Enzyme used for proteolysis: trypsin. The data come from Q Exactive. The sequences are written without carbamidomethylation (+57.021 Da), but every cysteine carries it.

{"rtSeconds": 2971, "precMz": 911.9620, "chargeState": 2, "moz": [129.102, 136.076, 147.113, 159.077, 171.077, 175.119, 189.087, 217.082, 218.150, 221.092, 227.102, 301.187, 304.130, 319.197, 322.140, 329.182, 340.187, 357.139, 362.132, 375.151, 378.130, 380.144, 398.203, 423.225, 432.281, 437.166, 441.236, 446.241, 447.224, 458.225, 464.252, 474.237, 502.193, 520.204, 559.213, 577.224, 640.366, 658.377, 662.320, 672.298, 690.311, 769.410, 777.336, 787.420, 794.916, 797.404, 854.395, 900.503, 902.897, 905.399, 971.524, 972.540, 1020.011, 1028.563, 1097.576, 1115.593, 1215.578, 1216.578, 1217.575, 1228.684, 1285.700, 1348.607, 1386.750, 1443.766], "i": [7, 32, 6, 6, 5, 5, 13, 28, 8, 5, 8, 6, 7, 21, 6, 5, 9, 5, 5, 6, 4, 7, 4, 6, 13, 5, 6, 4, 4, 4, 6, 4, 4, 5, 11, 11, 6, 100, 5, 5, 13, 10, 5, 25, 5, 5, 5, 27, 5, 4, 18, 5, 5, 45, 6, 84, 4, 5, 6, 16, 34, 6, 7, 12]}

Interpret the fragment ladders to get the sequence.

Given a precursor m/z of 911.9620 and a charge of 2+, the neutral mass equals 1821.909 Da.

y-ion series, C-terminus onward, starting at 19.018 (water plus a proton):
y1 147.113: +128.095 = K
y2 218.150: +71.037 = A
y3 319.197: +101.047 = T
y4 432.281: +113.084 = L/I
y6 658.377: +226.096 = a gap (could be E + P, in either order)
y7 787.420: +129.043 = E
y8 900.503: +113.083 = L/I
y? 1028.563: +128.060 = a gap (could be Q, or A + G, in either order)
y? 1115.593: +87.030 = S
y? 1228.684: +113.091 = L/I
y? 1285.700: +57.016 = G
y? 1386.750: +101.050 = T
y? 1443.766: +57.016 = G
Delta mass, final y ion to intact peptide (MH+): 379.15 = a stretch of undetermined residues

For the b series, read from the N-terminus and start from a proton (1.007):
b2 217.082: +216.075 = a gap (could be D + T, or E + S, in either order)
b3 380.144: +163.062 = Y
b4 437.166: +57.022 = G

Putting the steps together: {216.075}YGTGLS{128.060}LE{226.096}LTAK. This is not a full sequence. I and L are not distinguished.

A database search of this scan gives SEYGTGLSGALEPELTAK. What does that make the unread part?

SE weighs 216.075, for the gap of 216.075.
GA weighs 128.059, for the gap of 128.060.
PE weighs 226.095, for the gap of 226.096.
The whole peptide comes to 1821.900 Da, against 1821.909 measured.

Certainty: strong, 90%
Annotation: {"y1-H2O": 129.10, "imm Y": 136.08, "y1": 147.11, "int. GT": 159.08, "a2": 189.09, "b2": 217.08, "y2": 218.15, "int. YG": 221.09, "int. EP": 227.10, "y3-H2O": 301.19, "int. YGT-H2O": 304.13, "y3": 319.20, "int. YGT": 322.14, "int. GTGL": 329.18, "int. LEP": 340.19, "b3-H2O": 362.13, "b3": 380.14, "y4": 432.28, "b4": 437.17, "int. PELT": 441.24, "b5-H2O": 520.20, "b6-H2O": 577.22, "y6-H2O": 640.37, "y6": 658.38, "b7-H2O": 690.31, "y7-H2O": 769.41, "b8-H2O": 777.34, "y7": 787.42, "y16-H2O^2": 794.92, "y8": 900.50, "b10-H2O": 905.40, "y10": 1028.56, "y11-H2O": 1097.58, "y11": 1115.59, "y12": 1228.68, "y13": 1285.70, "y14": 1386.75, "y15": 1443.77}